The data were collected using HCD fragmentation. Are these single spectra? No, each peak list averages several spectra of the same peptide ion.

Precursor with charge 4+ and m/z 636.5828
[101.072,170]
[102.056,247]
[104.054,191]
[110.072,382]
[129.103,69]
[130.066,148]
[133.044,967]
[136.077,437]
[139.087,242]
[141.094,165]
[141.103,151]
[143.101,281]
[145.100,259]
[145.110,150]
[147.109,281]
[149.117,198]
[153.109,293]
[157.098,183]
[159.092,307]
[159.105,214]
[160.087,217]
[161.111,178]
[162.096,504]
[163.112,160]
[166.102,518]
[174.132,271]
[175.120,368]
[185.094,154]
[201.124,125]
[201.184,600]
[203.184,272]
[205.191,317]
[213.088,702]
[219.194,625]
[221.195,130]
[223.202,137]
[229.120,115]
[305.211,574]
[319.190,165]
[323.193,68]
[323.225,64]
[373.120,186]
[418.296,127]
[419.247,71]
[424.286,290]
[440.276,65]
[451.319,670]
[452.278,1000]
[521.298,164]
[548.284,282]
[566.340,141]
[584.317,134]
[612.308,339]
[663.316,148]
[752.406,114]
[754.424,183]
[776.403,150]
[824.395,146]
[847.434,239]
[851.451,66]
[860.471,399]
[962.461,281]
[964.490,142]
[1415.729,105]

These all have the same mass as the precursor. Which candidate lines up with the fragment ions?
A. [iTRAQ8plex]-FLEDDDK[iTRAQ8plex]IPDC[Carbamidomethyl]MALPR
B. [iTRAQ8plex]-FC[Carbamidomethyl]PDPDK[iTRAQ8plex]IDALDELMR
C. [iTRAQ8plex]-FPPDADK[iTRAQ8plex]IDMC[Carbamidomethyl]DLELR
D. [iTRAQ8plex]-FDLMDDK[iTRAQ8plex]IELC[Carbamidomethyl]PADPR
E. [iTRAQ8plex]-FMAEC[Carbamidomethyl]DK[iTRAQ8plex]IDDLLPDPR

Option B: [iTRAQ8plex]-FC[Carbamidomethyl]PDPDK[iTRAQ8plex]IDALDELMR.

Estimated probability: 0.99
Assigned peaks:
102.056 → Imm-E
104.054 → Imm-M
133.044 → Imm-C(cam)
175.120 → y1
305.211 → tag ion
373.120 → int. C[Carbamidomethyl]PD
419.247 → y3
424.286 → a1
452.278 → b1
548.284 → y4
584.317 → a2
612.308 → b2
663.316 → y5
754.424 → y10++
776.403 → y6
824.395 → b4
847.434 → y7
851.451 → y12-H2O++
860.471 → y12++
962.461 → y8